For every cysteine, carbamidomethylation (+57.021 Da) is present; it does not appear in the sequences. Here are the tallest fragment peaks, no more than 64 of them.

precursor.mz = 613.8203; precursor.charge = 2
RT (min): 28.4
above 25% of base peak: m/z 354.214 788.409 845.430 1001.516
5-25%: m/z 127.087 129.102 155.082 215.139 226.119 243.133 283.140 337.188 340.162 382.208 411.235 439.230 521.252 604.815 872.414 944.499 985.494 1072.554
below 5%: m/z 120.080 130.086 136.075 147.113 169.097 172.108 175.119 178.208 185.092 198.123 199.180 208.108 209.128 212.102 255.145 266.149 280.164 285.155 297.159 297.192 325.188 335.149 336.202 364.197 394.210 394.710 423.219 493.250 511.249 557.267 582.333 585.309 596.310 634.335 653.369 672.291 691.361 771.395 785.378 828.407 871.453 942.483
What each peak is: 175.119: y1 +R, 335.149: y2 +C, 521.252: y4 +SV, 634.335: y5 +L, 691.361: y6 +G, 788.409: y7 +P, 394.710: y7²⁺, 845.430: y8 +G, 423.219: y8²⁺, 944.499: y9 +V, 1001.516: y10 +G, 1072.554: y11 +A, 585.309: y12²⁺ +P, 155.082: b2 +GP, 226.119: b3 +A, 283.140: b4 +G, 382.208: b5 +V, 439.230: b6 +G, 828.407: y8-NH3, 208.108: b3-H2O, 364.197: b5-H2O, 127.087: a2, 198.123: a3, 255.145: a4, 354.214: a5, 411.235: a6, 604.815: prec-H2O²⁺, 169.097: int PA, 212.102: int GPG, 285.155: int AGVG, 325.188: int PAGV
Peptide call: GPAGVGPGLSVCR
Confidence: secure, 99%
Competing matches: -
Modifications: only the fixed ones
Chemical formula: C51H87N17O16S
Precursor error: +1.9 ppm
Matched intensity: 75%
Backbone bonds with an ion: 11 of 12
Cleavage: one end was not made by the enzyme
Stretches of unproven order: S10-V11

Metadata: Recorded for this sample: run type: standard; material: synthetic tryptic peptide pool. Precursors were fragmented using HCD; instrument: Orbitrap Fusion ETD. Origin: chemical peptide synthesis.